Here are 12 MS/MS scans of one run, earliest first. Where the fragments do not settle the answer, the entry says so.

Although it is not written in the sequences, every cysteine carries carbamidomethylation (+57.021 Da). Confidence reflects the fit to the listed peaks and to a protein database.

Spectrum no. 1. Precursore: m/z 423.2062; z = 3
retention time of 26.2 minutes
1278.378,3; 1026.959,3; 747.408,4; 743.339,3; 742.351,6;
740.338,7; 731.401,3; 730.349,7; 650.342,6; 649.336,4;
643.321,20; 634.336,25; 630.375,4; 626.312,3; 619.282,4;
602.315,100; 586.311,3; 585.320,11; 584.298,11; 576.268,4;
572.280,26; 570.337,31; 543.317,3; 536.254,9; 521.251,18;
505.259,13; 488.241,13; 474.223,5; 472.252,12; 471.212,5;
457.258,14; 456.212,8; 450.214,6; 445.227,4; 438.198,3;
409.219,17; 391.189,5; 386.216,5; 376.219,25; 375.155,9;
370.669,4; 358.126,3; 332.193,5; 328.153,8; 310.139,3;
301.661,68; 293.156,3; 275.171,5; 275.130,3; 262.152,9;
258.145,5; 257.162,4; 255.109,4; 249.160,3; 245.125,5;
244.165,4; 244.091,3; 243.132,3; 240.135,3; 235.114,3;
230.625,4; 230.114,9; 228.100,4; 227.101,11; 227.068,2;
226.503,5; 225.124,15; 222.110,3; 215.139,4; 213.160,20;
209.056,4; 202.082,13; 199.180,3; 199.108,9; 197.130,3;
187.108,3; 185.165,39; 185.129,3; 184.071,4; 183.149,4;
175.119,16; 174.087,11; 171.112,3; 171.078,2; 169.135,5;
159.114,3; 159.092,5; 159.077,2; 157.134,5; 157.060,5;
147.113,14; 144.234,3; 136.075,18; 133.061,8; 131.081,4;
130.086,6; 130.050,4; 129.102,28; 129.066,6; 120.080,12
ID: [+43.0058]-HHGIMIGM[+15.9949]GQK (confidence 35%) / something else (confidence 65%)
Peak identities: y(1) at 147.11, y(2) at 275.17, y(3) at 332.19, y(5) at 536.25, y(6) at 649.34, b(3) at 375.16, b(4) at 488.24, b(5) at 619.28, b(5)^2 at 310.14, y(1)-H2O at 129.10, y(1)-NH3 at 130.09, y(2)-H2O at 257.16, y(2)-NH3 at 258.15, y(5)-CH4SO at 472.25

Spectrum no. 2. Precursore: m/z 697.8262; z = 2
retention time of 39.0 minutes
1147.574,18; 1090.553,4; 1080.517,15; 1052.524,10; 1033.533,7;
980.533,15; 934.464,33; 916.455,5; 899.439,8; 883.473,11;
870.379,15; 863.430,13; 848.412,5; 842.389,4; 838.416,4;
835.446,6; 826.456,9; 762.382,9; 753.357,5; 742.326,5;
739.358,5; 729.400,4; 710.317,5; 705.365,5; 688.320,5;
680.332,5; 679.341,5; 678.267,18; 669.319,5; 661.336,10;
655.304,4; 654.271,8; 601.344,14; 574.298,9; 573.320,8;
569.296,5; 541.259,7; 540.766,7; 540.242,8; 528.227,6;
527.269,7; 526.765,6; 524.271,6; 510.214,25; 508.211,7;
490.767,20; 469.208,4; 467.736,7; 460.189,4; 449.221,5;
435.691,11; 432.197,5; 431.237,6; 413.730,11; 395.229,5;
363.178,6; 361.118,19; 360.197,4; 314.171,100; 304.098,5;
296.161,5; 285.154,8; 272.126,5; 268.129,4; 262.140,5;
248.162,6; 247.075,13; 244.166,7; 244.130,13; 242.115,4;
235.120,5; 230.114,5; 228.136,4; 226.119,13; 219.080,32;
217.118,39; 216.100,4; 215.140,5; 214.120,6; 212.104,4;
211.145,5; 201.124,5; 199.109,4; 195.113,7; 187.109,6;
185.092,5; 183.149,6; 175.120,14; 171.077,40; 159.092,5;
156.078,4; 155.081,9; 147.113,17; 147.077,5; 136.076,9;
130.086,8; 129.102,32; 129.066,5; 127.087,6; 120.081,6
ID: DMGGVATTHEFTK picked at isotope +1 (confidence 99%)
Share of listed intensity explained: 33%; Bonds covered: 11 of 12; Protein: isocitrate dehydrogenase (NAD(+)) (IDH1, A0ABP0C267); Position in protein: 362-374; Residues whose order the peaks leave open: D1-M2
Peak identities: y(1) at 147.11, y(2) at 248.16, y(3) at 395.23, y(4) at 524.27, y(5) at 661.34, y(6) at 762.38, y(7) at 863.43, y(8) at 934.46, y(8)^2 at 467.74, y(9) at 1033.53, y(10) at 1090.55, y(11) at 1147.57, y(11)^2 at 574.30, b(2) at 247.08, b(3) at 304.10, b(4) at 361.12, b(5) at 460.19, b(9) at 870.38, b(9)^2 at 435.69, y(1)-H2O at 129.10, y(1)-NH3 at 130.09, y(8)-H2O at 916.46, a(2) at 219.08, a(9) at 842.39, p-H2O^2 at 688.32, int. GGV at 214.12, int. GVA at 228.14, int. GGVA at 285.15, int. TTHE at 469.21, immonium F at 120.08

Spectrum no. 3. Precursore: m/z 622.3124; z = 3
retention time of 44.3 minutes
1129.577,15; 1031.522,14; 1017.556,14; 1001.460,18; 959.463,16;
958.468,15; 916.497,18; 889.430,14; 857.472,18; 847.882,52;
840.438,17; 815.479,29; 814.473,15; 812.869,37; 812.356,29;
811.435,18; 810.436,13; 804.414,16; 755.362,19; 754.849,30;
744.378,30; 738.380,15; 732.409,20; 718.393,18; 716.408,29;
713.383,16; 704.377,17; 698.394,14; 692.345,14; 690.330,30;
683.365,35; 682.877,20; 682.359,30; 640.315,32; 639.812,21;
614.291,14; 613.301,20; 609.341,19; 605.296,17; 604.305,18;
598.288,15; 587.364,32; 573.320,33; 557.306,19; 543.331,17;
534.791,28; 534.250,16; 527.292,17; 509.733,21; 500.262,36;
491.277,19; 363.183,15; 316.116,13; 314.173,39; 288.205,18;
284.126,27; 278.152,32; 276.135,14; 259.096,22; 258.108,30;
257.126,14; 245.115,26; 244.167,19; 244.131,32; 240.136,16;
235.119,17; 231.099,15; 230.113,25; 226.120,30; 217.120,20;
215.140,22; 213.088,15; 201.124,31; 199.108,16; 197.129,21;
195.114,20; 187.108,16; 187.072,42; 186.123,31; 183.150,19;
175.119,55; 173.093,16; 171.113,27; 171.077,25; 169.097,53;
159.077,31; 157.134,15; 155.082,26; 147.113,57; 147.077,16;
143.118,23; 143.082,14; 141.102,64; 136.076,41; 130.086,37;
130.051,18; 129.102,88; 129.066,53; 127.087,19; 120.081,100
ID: AGEEAFFQQGEKPQK[+43.0058]K (confidence 35%) / something else (confidence 65%)
Peak identities: y(1) at 147.11, y(4) at 543.33, y(9)^2 at 557.31, y(11)^2 at 704.38, y(13)^2 at 804.41, b(2) at 129.07, b(3) at 258.11, y(1)-H2O at 129.10, y(1)-NH3 at 130.09, a(3) at 230.11, immonium F at 120.08

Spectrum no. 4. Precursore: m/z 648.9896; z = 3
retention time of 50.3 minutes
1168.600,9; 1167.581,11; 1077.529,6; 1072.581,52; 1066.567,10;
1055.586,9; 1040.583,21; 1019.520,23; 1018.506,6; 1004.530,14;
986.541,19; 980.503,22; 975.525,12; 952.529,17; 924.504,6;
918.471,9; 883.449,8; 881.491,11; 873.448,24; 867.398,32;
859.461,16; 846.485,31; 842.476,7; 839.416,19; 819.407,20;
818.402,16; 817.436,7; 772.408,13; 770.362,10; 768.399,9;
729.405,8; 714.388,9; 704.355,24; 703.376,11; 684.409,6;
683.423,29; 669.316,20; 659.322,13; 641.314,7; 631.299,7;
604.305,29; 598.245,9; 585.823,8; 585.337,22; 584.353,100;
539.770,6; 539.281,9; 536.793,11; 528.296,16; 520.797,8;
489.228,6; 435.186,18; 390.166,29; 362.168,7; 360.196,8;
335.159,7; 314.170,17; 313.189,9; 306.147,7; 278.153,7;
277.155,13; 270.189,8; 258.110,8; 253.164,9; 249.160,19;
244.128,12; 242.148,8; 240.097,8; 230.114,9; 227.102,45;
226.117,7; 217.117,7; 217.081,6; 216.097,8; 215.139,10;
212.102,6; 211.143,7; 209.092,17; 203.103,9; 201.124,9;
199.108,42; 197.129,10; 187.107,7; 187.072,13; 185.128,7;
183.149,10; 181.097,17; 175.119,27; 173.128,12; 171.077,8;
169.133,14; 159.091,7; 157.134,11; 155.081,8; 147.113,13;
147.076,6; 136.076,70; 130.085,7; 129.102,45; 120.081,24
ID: EGRPTYYPPLTPHEMR picked at isotope +1 (confidence 85%) / something else (confidence 15%)
Share of listed intensity explained: 15%; Bonds covered: 7 of 15; Protein: Thioredoxin domain-containing protein (SEUCBS140593_005585, A0ABP0BXR9); Position in protein: 511-526; Residues whose order the peaks leave open: E1-G2, R3-Y7, P12-M15
Peak identities: y(1) at 175.12, y(5) at 669.32, y(5)^2 at 335.16, y(6) at 770.36, y(7) at 883.45, y(8) at 980.50, y(9)^2 at 539.28, b(2) at 187.07, b(7) at 867.40, b(4)-NH3^2 at 212.10, immonium Y at 136.08

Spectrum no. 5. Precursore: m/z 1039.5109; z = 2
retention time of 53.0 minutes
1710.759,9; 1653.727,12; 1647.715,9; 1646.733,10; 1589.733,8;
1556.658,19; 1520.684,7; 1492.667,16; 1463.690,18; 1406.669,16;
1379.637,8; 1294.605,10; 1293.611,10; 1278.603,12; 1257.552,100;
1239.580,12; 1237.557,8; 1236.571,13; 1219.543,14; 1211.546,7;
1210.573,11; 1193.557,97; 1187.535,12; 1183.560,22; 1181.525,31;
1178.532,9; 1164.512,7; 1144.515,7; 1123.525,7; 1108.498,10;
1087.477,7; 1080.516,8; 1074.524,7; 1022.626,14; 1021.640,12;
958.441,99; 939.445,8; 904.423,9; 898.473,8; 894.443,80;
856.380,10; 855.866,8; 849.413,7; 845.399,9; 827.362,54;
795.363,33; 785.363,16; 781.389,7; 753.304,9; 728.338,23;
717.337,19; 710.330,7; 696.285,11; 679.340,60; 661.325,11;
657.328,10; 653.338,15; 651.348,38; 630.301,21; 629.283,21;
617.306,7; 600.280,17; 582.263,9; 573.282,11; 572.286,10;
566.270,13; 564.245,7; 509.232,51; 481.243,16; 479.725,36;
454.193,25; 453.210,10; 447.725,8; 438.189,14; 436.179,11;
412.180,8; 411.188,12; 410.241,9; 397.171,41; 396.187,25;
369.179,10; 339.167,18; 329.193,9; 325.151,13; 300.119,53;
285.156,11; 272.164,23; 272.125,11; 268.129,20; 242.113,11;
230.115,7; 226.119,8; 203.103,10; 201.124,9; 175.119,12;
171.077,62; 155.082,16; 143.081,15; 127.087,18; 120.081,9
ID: ASSPTPSRASSVNTSSGGGSKR (confidence 30%) / SLAIATQDVAAEHSTM[+15.9949]PYR picked at isotope +1 (confidence 5%) / something else (confidence 65%)
Peak identities, taking the likeliest candidate: y(1) at 175.12, b(4)-H2O at 325.15

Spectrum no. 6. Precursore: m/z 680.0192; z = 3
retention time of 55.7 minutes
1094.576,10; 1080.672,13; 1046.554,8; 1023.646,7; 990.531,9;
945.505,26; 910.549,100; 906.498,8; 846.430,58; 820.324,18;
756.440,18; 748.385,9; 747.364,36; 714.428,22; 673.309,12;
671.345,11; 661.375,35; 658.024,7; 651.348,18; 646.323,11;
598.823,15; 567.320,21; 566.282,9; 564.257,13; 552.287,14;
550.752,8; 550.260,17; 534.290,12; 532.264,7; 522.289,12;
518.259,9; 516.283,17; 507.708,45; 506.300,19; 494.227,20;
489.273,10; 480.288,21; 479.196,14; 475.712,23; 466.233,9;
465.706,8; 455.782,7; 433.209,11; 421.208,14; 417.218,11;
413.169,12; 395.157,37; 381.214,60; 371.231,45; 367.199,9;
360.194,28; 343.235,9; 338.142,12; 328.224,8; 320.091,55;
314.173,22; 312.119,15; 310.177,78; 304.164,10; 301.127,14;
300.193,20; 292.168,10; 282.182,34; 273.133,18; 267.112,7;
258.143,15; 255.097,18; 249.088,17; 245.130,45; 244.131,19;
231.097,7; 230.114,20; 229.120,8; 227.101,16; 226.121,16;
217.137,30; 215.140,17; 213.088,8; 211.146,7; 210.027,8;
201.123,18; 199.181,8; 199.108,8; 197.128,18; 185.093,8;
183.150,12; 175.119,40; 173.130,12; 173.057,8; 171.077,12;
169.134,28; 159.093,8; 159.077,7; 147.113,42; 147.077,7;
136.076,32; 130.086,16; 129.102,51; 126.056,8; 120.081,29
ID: HYDSVAM[+15.9949]HGLPVGVQVVGR picked at isotope +1 (confidence 40%) / something else (confidence 60%)
Peak identities: y(1) at 175.12, y(7) at 714.43, y(9) at 910.55, y(9)^2 at 455.78, y(10) at 1023.65, y(11) at 1080.67, b(2) at 301.13, b(7) at 820.32, b(8)^2 at 479.20, b(9)^2 at 507.71, b(10)^2 at 564.26, a(2) at 273.13, immonium Y at 136.08

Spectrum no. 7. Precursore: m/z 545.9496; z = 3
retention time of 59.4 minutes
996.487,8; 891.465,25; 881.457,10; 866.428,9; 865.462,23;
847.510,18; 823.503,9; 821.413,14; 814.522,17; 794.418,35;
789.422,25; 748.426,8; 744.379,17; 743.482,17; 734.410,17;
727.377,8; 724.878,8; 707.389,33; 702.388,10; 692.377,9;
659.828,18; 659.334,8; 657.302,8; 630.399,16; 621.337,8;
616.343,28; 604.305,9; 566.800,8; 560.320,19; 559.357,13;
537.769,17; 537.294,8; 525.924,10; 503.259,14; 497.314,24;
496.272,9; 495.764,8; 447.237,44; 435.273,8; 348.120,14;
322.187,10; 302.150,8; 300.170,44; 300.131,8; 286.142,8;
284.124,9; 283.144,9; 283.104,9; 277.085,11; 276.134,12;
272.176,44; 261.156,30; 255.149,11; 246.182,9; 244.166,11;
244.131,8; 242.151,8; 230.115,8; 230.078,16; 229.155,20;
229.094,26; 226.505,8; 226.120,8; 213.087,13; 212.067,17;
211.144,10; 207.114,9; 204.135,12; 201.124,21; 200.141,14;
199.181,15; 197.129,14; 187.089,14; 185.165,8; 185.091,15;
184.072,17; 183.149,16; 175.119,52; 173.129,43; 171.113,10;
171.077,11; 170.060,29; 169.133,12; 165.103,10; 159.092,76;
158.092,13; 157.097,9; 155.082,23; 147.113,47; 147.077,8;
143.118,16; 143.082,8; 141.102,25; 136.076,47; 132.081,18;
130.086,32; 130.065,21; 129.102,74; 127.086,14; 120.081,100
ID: WLQSNGKEEQLFR picked at isotope +1 (confidence 95%)
Share of listed intensity explained: 22%; Bonds covered: 8 of 12; Protein: EDC4-like protein pdc1 beta-propeller domain-containing protein (SEUCBS140593_002669, A0ABP0B8K4); Position in protein: 1661-1673; Residues whose order the peaks leave open: S4-K7, E9-Q10
Peak identities: y(1) at 175.12, y(2) at 322.19, y(3) at 435.27, y(5) at 692.38, y(6) at 821.41, y(10)^2 at 604.31, y(12)^2 at 724.88, b(2) at 300.17, y(1)-NH3 at 158.09, y(11)-H2O^2 at 659.33, y(11)-NH3^2 at 659.83, a(2) at 272.18, immonium F at 120.08, immonium W at 159.09

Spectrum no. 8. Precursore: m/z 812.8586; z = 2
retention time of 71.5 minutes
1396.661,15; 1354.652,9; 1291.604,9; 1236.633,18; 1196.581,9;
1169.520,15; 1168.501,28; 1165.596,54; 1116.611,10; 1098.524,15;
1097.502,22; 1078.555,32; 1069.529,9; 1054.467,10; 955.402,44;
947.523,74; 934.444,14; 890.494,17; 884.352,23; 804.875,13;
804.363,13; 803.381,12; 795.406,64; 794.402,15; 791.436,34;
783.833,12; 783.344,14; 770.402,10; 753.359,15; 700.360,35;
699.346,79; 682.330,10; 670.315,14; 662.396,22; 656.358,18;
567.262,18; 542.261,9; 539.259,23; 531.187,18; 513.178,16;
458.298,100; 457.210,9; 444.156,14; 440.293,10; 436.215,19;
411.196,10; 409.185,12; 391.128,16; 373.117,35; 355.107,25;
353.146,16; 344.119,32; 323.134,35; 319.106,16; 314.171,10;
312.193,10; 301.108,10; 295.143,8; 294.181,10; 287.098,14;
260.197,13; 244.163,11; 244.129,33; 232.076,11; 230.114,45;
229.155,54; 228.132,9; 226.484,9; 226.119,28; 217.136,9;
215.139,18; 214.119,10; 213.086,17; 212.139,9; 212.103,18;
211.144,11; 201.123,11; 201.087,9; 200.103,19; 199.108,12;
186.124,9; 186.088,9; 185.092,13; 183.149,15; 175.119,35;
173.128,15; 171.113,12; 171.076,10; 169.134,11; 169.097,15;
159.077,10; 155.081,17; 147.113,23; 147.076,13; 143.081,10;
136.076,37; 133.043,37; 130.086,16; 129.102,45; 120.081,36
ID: [+43.0058]-DQGLNVAMMADSSSR (confidence 40%) / something else (confidence 60%)
Peak identities: y(1) at 175.12, y(4) at 436.22, y(8) at 884.35, y(9) at 955.40, y(10) at 1054.47, y(11) at 1168.50, b(2) at 287.10, b(3) at 344.12, b(4) at 457.21, b(6) at 670.32

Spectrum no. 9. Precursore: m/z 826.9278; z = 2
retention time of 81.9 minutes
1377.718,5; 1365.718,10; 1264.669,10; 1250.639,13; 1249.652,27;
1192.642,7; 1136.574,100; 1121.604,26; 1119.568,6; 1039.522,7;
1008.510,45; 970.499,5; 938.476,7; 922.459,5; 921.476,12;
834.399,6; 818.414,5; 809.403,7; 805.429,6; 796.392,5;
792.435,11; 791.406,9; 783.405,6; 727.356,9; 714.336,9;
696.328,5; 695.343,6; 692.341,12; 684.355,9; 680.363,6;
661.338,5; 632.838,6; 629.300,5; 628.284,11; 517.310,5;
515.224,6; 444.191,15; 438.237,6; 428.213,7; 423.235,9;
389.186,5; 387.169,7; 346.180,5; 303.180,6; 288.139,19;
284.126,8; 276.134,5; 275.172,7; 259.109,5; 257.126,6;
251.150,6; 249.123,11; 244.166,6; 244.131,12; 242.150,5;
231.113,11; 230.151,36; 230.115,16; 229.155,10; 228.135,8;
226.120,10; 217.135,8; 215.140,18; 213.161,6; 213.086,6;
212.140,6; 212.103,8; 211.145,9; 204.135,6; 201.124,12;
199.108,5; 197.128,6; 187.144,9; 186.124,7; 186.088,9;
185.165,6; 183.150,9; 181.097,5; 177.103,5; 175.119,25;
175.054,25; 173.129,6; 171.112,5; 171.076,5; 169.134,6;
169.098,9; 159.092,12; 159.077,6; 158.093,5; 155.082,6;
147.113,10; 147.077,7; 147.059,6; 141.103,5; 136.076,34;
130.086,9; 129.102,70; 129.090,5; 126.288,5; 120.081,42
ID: [+43.0058]-MITKPTFVGPDFTR (confidence 80%) / something else (confidence 20%)
Peak identities: y(1) at 175.12, y(3) at 423.24, y(6) at 692.34, y(7) at 791.41, y(8) at 938.48, y(9) at 1039.52, y(10) at 1136.57, y(11) at 1264.67, y(11)^2 at 632.84, y(12) at 1365.72, b(1) at 175.05, b(2) at 288.14, b(3) at 389.19, y(1)-NH3 at 158.09, a(1) at 147.06, p-NH3^2 at 818.41, immonium F at 120.08

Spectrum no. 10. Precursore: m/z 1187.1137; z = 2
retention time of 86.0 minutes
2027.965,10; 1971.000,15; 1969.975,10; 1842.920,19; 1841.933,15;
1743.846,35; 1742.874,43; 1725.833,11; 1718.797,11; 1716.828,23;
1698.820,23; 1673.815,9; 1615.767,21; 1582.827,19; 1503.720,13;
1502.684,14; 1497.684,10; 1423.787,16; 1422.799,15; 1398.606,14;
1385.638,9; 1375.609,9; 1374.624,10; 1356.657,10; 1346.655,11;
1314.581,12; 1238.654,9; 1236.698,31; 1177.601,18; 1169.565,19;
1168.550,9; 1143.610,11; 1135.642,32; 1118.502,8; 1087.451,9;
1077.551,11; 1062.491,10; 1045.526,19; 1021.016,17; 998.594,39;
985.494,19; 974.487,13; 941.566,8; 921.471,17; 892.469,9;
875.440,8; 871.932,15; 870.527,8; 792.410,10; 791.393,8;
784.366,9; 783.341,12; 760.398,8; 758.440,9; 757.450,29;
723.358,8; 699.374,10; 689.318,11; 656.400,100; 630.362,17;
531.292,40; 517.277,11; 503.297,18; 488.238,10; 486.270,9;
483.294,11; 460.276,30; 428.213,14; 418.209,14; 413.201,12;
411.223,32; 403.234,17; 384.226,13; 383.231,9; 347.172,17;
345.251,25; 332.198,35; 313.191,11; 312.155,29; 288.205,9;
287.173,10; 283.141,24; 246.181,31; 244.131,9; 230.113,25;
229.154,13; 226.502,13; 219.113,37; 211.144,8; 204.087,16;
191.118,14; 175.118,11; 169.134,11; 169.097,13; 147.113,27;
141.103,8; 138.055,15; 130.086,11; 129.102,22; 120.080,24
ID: FALAGAVCCSVTHGALTPVDVVK picked at isotope +1 (confidence 99%)
Share of listed intensity explained: 60%; Bonds covered: 18 of 22; Residues whose order the peaks leave open: F1-A2, G5-A6, S10-V11, P18-V19
Peak identities: y(1) at 147.11, y(2) at 246.18, y(3) at 345.25, y(4) at 460.28, y(6) at 656.40, y(7) at 757.45, y(8) at 870.53, y(9) at 941.57, y(10) at 998.59, y(11) at 1135.64, y(12) at 1236.70, y(14) at 1422.80, y(15) at 1582.83, y(16) at 1742.87, y(16)^2 at 871.93, y(17) at 1841.93, y(17)^2 at 921.47, y(19) at 1969.98, y(19)^2 at 985.49, y(20)^2 at 1021.02, y(21)^2 at 1077.55, b(2) at 219.11, b(3) at 332.20, b(4) at 403.23, b(6) at 531.29, b(7) at 630.36, b(13) at 1374.62, b(15) at 1502.68, b(16) at 1615.77, b(17) at 1716.83, b(20) at 2027.97, y(1)-H2O at 129.10, y(1)-NH3 at 130.09, y(2)-NH3 at 229.15, y(16)-NH3 at 1725.83, b(11)-H2O at 1118.50, b(17)-H2O at 1698.82, a(2) at 191.12, a(6) at 503.30, p-H2O^2 at 1177.60, int. PVD at 312.16, int. ALTP at 383.23, int. PVDV at 411.22, int. TPVD at 413.20, immonium F at 120.08

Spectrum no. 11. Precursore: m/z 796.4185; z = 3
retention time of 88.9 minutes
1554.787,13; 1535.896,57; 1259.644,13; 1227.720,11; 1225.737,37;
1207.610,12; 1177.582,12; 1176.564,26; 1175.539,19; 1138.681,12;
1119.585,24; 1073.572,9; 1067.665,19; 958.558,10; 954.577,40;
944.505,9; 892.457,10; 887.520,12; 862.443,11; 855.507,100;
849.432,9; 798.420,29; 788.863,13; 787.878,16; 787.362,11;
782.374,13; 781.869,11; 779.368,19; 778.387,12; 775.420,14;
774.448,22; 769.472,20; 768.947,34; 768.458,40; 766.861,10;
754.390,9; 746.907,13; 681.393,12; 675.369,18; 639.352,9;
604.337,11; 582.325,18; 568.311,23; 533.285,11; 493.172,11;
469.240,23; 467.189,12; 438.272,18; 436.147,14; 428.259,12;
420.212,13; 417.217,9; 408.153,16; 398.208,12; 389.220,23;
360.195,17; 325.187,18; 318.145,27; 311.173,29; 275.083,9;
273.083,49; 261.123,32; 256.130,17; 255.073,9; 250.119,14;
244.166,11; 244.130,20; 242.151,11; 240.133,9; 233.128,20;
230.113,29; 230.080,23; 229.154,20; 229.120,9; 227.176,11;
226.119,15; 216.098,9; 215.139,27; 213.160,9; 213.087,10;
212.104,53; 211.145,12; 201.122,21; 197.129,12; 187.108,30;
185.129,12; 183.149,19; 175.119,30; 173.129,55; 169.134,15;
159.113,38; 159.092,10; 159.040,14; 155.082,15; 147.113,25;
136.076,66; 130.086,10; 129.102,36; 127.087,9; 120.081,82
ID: [+43.0058]-DNYGPYVPNVSAIVPSTGKPIR (confidence 85%) / something else (confidence 15%)
Precursor error: +2.3 ppm; Share of listed intensity explained: 33%; Bonds covered: 11 of 21; Protein: Ornithine aminotransferase (CAR2, A0ABP0DE93); Position in protein: 179-200; Residues whose order the peaks leave open: P5-V7, P8-V10, P15-I21
Peak identities: y(1) at 175.12, y(8) at 855.51, y(8)^2 at 428.26, y(9) at 954.58, y(10) at 1067.67, y(11) at 1138.68, y(12) at 1225.74, y(15) at 1535.90, y(15)^2 at 768.46, b(1) at 159.04, b(2) at 273.08, b(3) at 436.15, b(4) at 493.17, b(2)-H2O at 255.07, a(3) at 408.15, int. VPN at 311.17, int. YGP at 318.15, int. PYV at 360.20, int. GPYV at 417.22, int. PNVSA at 469.24, int. PSTGKP at 568.31, int. PNVSAI at 582.33, immonium Y at 136.08

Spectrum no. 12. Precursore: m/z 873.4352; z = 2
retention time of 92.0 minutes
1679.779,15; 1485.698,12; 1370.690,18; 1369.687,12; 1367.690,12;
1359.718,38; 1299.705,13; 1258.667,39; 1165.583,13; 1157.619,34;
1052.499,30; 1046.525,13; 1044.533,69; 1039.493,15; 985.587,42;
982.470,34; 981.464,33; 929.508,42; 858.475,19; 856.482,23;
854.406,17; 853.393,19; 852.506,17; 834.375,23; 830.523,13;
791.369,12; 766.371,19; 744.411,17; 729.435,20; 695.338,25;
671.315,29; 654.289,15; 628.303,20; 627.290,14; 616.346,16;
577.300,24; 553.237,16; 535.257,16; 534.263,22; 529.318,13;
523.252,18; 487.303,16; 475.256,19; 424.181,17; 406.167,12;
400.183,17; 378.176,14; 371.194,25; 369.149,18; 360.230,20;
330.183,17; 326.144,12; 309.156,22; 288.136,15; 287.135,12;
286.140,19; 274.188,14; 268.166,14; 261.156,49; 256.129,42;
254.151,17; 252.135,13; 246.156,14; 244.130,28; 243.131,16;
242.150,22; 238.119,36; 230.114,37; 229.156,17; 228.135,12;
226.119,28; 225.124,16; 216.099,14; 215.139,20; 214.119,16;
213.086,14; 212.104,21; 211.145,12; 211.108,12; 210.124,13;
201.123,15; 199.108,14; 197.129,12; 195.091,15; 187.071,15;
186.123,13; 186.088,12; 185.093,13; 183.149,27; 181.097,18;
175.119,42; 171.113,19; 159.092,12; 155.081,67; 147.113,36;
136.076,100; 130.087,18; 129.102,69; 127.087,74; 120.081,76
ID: [+43.0058]-NTQTTLDAELEQIAR (confidence 45%) / something else (confidence 55%)
Peak identities: y(1) at 175.12, y(2) at 246.16, y(4) at 487.30, y(5) at 616.35, y(6) at 729.44, y(7) at 858.48, y(8) at 929.51, y(9) at 1044.53, y(10) at 1157.62, y(11) at 1258.67, y(12) at 1359.72, b(3)-H2O at 369.15

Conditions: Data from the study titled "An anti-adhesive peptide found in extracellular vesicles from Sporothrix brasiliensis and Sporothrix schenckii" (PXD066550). This one is from Sporothrix sp. The proteins underwent trypsin digestion. Instrument used: Orbitrap Exploris 480. Fragmentation used: HCD.